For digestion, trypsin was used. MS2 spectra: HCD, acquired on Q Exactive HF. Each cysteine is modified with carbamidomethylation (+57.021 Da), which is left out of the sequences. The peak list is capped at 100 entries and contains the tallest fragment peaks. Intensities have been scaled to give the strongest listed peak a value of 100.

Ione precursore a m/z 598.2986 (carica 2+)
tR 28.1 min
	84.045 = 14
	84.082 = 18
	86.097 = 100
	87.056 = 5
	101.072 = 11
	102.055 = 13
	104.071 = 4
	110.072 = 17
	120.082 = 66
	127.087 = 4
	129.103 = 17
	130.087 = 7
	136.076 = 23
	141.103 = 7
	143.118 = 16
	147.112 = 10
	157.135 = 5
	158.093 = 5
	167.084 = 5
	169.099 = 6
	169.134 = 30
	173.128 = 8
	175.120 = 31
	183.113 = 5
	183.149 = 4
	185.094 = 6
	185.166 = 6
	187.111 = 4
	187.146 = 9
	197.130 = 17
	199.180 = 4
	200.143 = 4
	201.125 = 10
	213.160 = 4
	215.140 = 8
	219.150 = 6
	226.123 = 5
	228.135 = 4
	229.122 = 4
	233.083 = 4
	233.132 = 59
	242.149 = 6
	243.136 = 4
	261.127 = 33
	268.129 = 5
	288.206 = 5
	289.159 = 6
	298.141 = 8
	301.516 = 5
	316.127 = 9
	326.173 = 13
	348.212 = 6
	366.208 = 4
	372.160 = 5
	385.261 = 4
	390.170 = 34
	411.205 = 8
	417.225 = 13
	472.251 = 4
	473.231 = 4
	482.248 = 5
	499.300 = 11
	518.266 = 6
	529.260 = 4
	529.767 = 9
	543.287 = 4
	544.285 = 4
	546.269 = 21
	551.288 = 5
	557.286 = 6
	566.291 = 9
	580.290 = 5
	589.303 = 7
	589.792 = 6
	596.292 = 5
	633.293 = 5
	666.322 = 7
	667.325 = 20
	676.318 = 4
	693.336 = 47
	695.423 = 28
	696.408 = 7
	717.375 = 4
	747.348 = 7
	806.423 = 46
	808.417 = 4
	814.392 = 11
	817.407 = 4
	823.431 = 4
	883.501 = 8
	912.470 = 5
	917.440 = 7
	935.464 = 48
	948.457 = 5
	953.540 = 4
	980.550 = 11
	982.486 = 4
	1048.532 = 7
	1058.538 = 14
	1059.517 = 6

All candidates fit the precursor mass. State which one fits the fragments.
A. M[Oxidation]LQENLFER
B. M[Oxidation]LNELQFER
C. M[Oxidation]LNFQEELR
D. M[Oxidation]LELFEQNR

Option D, M[Oxidation]LELFEQNR.

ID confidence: 0.99
Peak labels:
84.045 immonium E-H2O
86.097 immonium L/I
87.056 immonium N
101.072 immonium Q
102.055 immonium E
120.082 immonium F
158.093 y1-NH3+
175.120 y1+
197.130 b2-CH4SO+
215.140 int. LE-CO
233.132 a2+
243.136 int. LE
261.127 b2+
289.159 y2+
326.173 b3-CH4SO+
372.160 b3-H2O+
390.170 b3+
417.225 y3+
518.266 int. LFEQ
546.269 y4+
589.792 prec-NH3++
676.318 y5-NH3+
693.336 y5+
806.423 y6+
917.440 y7-H2O+
935.464 y7+
1048.532 y8+